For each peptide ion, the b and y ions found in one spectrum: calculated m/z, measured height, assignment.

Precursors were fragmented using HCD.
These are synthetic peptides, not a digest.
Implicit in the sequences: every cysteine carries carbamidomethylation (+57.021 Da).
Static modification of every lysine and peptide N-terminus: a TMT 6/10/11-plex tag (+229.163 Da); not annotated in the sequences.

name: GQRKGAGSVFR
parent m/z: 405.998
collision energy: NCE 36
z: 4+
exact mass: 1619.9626
| Product m/z | intensity | assignment |
| :-: | :-: | :-: |
| 175.119 | 100 | y1 |
| 211.132 | 3 | y3^2 |
| 286.179 | 13 | b3^2 |
| 287.192 | 23 | b1 |
| 322.187 | 45 | y2 |
| 329.215 | 6 | b5^3 |
| 371.901 | 7 | b7^3 |
| 400.912 | 66 | b8^3 |
| 415.250 | 34 | b2 |
| 421.256 | 31 | y3 |
| 433.935 | 45 | b9^3 |
| 445.600 | 5 | y10^3 |
| 482.958 | 59 | b10^3 |
| 508.288 | 43 | y4 |
| 525.817 | 44 | y8^2 |
| 565.309 | 66 | y5 |
| 571.351 | 13 | b3 |
| 600.864 | 31 | b8^2 |
| 636.346 | 13 | y6 |
| 650.398 | 11 | b9^2 |
| 693.368 | 38 | y7 |

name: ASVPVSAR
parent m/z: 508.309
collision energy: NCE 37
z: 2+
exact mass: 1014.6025
| Product m/z | intensity | assignment |
| :-: | :-: | :-: |
| 175.119 | 94 | y1 |
| 246.156 | 6 | y2 |
| 301.207 | 22 | b1 |
| 333.188 | 7 | y3 |
| 388.239 | 31 | b2 |
| 487.308 | 100 | b3 |
| 529.309 | 26 | y5 |
| 584.361 | 7 | b4 |
| 628.378 | 11 | y6 |
| 683.429 | 26 | b5 |
| 715.410 | 30 | y7 |
| 770.461 | 25 | b6 |
| 841.498 | 14 | b7 |

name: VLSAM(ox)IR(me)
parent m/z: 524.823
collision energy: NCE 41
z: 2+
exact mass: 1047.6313
| Product m/z | intensity | assignment |
| :-: | :-: | :-: |
| 189.135 | 100 | y1 |
| 302.219 | 17 | y2 |
| 329.239 | 57 | b1 |
| 442.323 | 25 | b2 |
| 529.355 | 31 | b3 |
| 600.392 | 59 | b4 |
| 607.323 | 1 | y5 |
| 720.407 | 2 | y6 |
| 747.427 | 8 | b5 |

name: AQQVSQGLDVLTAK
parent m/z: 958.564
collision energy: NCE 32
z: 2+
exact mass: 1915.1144
| Product m/z | intensity | assignment |
| :-: | :-: | :-: |
| 301.207 | 49 | b1 |
| 376.276 | 84 | y1 |
| 429.266 | 57 | b2 |
| 447.313 | 59 | y2 |
| 548.361 | 84 | y3 |
| 557.324 | 100 | b3 |
| 656.393 | 98 | b4 |
| 661.445 | 55 | y4 |
| 743.425 | 40 | b5 |
| 744.435 | 8 | y12^2 |
| 760.513 | 74 | y5 |
| 808.464 | 2 | y13^2 |
| 871.484 | 42 | b6 |
| 875.540 | 34 | y6 |
| 928.505 | 28 | b7 |
| 988.624 | 12 | y7 |
| 1041.589 | 23 | b8 |
| 1045.646 | 48 | y8 |
| 1156.616 | 77 | b9 |
| 1173.704 | 13 | y9 |
| 1255.684 | 31 | b10 |
| 1260.736 | 60 | y10 |
| 1359.804 | 21 | y11 |
| 1368.768 | 26 | b11 |
| 1469.816 | 14 | b12 |
| 1487.863 | 11 | y12 |
| 1540.853 | 9 | b13 |
| 1615.922 | 9 | y13 |

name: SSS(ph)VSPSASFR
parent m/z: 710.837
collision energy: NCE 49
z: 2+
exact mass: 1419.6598
| Product m/z | intensity | assignment |
| :-: | :-: | :-: |
| 175.119 | 100 | y1 |
| 317.202 | 42 | b1 |
| 322.187 | 15 | y2 |
| 404.234 | 18 | b2 |
| 409.219 | 9 | y3 |
| 480.257 | 8 | y4 |
| 567.289 | 2 | y5 |
| 664.341 | 14 | y6 |
| 751.373 | 6 | y7 |
| 850.442 | 4 | y8 |

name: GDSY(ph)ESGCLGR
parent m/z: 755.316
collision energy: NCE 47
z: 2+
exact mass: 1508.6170
| Product m/z | intensity | assignment |
| :-: | :-: | :-: |
| 175.119 | 100 | y1 |
| 232.140 | 41 | y2 |
| 287.192 | 19 | b1 |
| 345.224 | 18 | y3 |
| 402.219 | 86 | b2 |
| 489.251 | 49 | b3 |
| 562.277 | 18 | y5 |
| 649.309 | 42 | y6 |
| 732.280 | 22 | b4 |
| 778.351 | 9 | y7 |
| 861.323 | 31 | b5 |
| 1005.376 | 11 | b7 |
| 1108.413 | 11 | y9 |

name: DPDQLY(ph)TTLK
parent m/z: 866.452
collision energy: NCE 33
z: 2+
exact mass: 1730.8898
| Product m/z | intensity | assignment |
| :-: | :-: | :-: |
| 345.197 | 100 | b1 |
| 376.276 | 33 | y1 |
| 442.250 | 2 | b2 |
| 489.360 | 9 | y2 |
| 557.277 | 51 | b3 |
| 590.407 | 9 | y3 |
| 685.335 | 10 | b4 |
| 691.455 | 12 | y4 |
| 694.357 | 9 | y9^2 |
| 798.419 | 8 | b5 |
| 934.485 | 10 | y5 |
| 1041.449 | 5 | b6 |
| 1047.569 | 7 | y6 |
| 1142.497 | 1 | b7 |
| 1175.627 | 2 | y7 |
| 1243.545 | 1 | b8 |
| 1356.629 | 3 | b9 |
| 1387.707 | 30 | y9 |

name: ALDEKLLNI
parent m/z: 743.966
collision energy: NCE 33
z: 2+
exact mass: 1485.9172
| Product m/z | intensity | assignment |
| :-: | :-: | :-: |
| 246.145 | 5 | y2 |
| 301.207 | 27 | b1 |
| 359.229 | 1 | y3 |
| 414.291 | 14 | b2 |
| 415.289 | 2 | y5^2 |
| 508.313 | 24 | b5^2 |
| 529.318 | 55 | b3 |
| 564.855 | 61 | b6^2 |
| 621.397 | 100 | b7^2 |
| 658.361 | 10 | b4 |
| 678.419 | 94 | b8^2 |
| 829.571 | 8 | y5 |
| 958.613 | 23 | y6 |
| 1015.619 | 2 | b5 |
| 1073.640 | 7 | y7 |
| 1186.724 | 8 | y8 |
| 1241.787 | 1 | b7 |

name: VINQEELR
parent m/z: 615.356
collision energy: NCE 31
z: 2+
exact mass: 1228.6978
| Product m/z | intensity | assignment |
| :-: | :-: | :-: |
| 175.119 | 36 | y1 |
| 288.203 | 93 | y2 |
| 329.239 | 37 | b1 |
| 417.246 | 18 | y3 |
| 442.323 | 20 | b2 |
| 546.288 | 4 | y4 |
| 556.366 | 12 | b3 |
| 674.347 | 4 | y5 |
| 684.424 | 16 | b4 |
| 788.390 | 17 | y6 |
| 813.467 | 33 | b5 |
| 901.474 | 46 | y7 |
| 942.509 | 100 | b6 |
| 1055.593 | 21 | b7 |

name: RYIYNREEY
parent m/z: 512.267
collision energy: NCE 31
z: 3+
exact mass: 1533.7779
| Product m/z | intensity | assignment |
| :-: | :-: | :-: |
| 182.081 | 69 | y1 |
| 193.639 | 37 | b1^2 |
| 275.171 | 12 | b2^2 |
| 331.713 | 12 | b3^2 |
| 386.271 | 7 | b1 |
| 413.245 | 19 | b4^2 |
| 470.266 | 37 | b5^2 |
| 548.317 | 8 | b6^2 |
| 549.335 | 7 | b2 |
| 596.267 | 20 | y4 |
| 677.359 | 10 | b8^2 |
| 710.310 | 98 | y5 |
| 873.374 | 100 | y6 |
| 986.458 | 29 | y7 |
| 1149.521 | 19 | y8 |

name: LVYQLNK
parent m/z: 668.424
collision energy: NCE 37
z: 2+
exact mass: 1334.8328
| Product m/z | intensity | assignment |
| :-: | :-: | :-: |
| 343.254 | 100 | b1 |
| 376.276 | 60 | y1 |
| 442.323 | 49 | b2 |
| 490.319 | 29 | y2 |
| 603.403 | 28 | y3 |
| 605.386 | 21 | b3 |
| 733.445 | 27 | b4 |
| 846.529 | 24 | b5 |
| 894.525 | 32 | y5 |
| 960.572 | 9 | b6 |
| 993.593 | 18 | y6 |

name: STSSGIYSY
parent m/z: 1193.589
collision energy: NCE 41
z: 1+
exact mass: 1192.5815
| Product m/z | intensity | assignment |
| :-: | :-: | :-: |
| 182.081 | 2 | y1 |
| 269.113 | 4 | y2 |
| 317.202 | 45 | b1 |
| 418.250 | 28 | b2 |
| 505.282 | 40 | b3 |
| 592.314 | 61 | b4 |
| 649.335 | 100 | b5 |
| 762.419 | 17 | b6 |

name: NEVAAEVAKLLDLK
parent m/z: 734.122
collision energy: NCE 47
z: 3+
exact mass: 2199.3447
| Product m/z | intensity | assignment |
| :-: | :-: | :-: |
| 344.213 | 47 | b1 |
| 376.276 | 43 | y1 |
| 473.256 | 100 | b2 |
| 489.360 | 82 | y2 |
| 572.324 | 44 | b3 |
| 594.410 | 3 | y6^2 |
| 604.387 | 20 | y3 |
| 629.929 | 3 | y7^2 |
| 643.361 | 41 | b4 |
| 679.463 | 2 | y8^2 |
| 685.906 | 13 | b9^2 |
| 714.398 | 30 | b5 |
| 717.471 | 17 | y4 |
| 742.448 | 4 | b10^2 |
| 779.503 | 2 | y10^2 |
| 815.021 | 1 | y11^2 |
| 830.555 | 11 | y5 |
| 843.441 | 38 | b6 |
| 856.503 | 7 | b12^2 |
| 942.509 | 12 | b7 |
| 1013.547 | 9 | b8 |

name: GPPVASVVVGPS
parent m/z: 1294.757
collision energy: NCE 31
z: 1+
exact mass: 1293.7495
| Product m/z | intensity | assignment |
| :-: | :-: | :-: |
| 203.103 | 2 | y2 |
| 260.124 | 2 | y3 |
| 287.192 | 11 | b1 |
| 384.244 | 8 | b2 |
| 481.297 | 1 | b3 |
| 580.366 | 28 | b4 |
| 651.403 | 31 | b5 |
| 738.435 | 44 | b6 |
| 837.503 | 76 | b7 |
| 936.572 | 100 | b8 |
| 1008.572 | 9 | y11 |
| 1035.640 | 69 | b9 |
| 1092.661 | 30 | b10 |